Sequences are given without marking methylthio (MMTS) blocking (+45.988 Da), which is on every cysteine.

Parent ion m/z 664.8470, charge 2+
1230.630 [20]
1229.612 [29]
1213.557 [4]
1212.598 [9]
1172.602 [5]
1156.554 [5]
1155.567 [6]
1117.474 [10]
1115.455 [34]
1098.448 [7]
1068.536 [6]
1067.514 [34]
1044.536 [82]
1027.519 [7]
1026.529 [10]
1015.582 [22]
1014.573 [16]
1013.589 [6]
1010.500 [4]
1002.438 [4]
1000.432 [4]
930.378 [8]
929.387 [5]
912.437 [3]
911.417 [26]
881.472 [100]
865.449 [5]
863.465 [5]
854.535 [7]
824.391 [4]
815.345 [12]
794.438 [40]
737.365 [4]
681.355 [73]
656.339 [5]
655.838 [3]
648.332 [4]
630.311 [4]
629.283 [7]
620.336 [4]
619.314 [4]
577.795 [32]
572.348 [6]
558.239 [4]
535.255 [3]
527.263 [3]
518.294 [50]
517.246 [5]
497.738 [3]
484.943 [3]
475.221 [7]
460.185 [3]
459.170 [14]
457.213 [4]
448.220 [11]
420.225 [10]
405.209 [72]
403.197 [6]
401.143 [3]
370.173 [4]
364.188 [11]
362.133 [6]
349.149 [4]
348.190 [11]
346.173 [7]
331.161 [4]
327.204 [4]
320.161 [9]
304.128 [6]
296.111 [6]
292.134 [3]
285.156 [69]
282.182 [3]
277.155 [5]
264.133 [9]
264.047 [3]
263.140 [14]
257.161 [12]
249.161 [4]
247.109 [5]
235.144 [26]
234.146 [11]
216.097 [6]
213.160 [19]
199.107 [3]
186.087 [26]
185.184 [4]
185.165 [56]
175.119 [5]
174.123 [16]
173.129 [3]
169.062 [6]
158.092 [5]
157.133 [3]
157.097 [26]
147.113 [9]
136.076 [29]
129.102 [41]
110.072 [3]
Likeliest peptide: VGQYSLYIGNSK
How sure: 99%
Monoisotopic mass: 1327.6772 Da
Intensity explained: 61%
Bonds covered: 11 of 11
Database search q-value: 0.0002
Annotation: 129.102 is a2+ | 136.076 is imm(Y) | 147.113 is y1+ | 157.097 is b2+ | 158.092 is internal GQ-CO | 186.087 is internal GQ | 234.146 is y2+ | 249.161 is internal LY-CO | 257.161 is a3+ | 277.155 is internal LY | 285.156 is b3+ | 331.161 is y3-NH3+ | 346.173 is internal YSL-H2O | 348.190 is y3+ | 349.149 is internal GQY | 364.188 is internal YSL | 405.209 is y4+ | 420.225 is a4+ | 448.220 is b4+ | 517.246 is b5-H2O+ | 518.294 is y5+ | 535.255 is b5+ | 577.795 is y10-H2O++ | 620.336 is a6+ | 648.332 is b6+ | 655.838 is parent-H2O++ | 656.339 is parent-NH3++ | 681.355 is y6+ | 794.438 is y7+ | 863.465 is y8-H2O+ | 881.472 is y8+ | 1026.529 is y9-H2O+ | 1027.519 is y9-NH3+ | 1044.536 is y9+ | 1155.567 is y10-NH3+ | 1172.602 is y10+ | 1212.598 is y11-NH3+ | 1229.612 is y11+
Apparently also in the isolation window: YVGVSSDSVGGFR, 2+, precursor 665.33. Ions: 175.119 is y1+ | 263.140 is b2+ | 320.161 is b3+ | 824.391 is y8+ | 911.417 is y9+ | 1067.514 is y11+

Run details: The sample comes from Rattus norvegicus. Sample details: strain: BXH6 recombinant inbred; material: liver; genotype: Tuft1 nonsense mutant. Proteolytic enzyme: trypsin. Instrument = Orbitrap Exploris 480; fragmentation = HCD.